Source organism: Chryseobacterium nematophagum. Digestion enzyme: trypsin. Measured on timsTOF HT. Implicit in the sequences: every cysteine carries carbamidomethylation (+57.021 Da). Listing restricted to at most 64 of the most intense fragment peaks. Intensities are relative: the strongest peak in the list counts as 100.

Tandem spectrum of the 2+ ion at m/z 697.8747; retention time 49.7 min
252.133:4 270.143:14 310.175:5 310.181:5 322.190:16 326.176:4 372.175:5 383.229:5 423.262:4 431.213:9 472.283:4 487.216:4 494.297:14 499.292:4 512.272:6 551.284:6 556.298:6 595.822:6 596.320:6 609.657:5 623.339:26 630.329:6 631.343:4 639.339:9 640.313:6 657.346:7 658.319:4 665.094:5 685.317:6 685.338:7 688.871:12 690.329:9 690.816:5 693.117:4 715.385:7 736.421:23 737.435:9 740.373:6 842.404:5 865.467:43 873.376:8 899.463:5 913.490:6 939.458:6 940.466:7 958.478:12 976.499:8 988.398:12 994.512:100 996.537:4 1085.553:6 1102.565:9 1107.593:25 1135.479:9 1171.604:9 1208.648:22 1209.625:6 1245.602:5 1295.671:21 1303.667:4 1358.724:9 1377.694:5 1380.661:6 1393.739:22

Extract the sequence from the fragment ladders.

Precursor m/z 697.8747, charge 2+, neutral mass 1393.735 Da.

y series, read from the C-terminus, starting from water plus a proton (19.018):
y2 310.175: +291.157 = a mass that would fit K + Y
y3 423.262: +113.087 = L/I
y4 494.297: +71.035 = A
y5 623.339: +129.042 = E
y6 736.421: +113.082 = L/I
y7 865.467: +129.046 = E
y8 994.512: +129.045 = E
y9 1107.593: +113.081 = L/I
y10 1208.648: +101.055 = T
y11 1295.671: +87.023 = S
How far from the last y ion to MH+? 99.07 = V

Sequence with mass gaps: VSTLEELEAL[291.157 Da]. L = Leu or Ile.

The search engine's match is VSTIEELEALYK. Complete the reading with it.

Gap 291.157 -> YK (291.158)
The whole peptide comes to 1393.734 Da, against 1393.735 measured.

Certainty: near certain
Fragment matches: 310.175 -> y2, 423.262 -> y3, 494.297 -> y4, 623.339 -> y5, 736.421 -> y6, 865.467 -> y7, 994.512 -> y8, 1107.593 -> y9, 1208.648 -> y10, 1295.671 -> y11, 1085.553 -> b10, 976.499 -> y8-H2O, 595.822 -> y10-H2O 2+, 596.320 -> y10-NH3 2+, 639.339 -> y11-H2O 2+, 270.143 -> b3-H2O, 383.229 -> b4-H2O, 512.272 -> b5-H2O, 688.871 -> parent-H2O 2+, 372.175 -> internal IEE, 431.213 -> internal STIE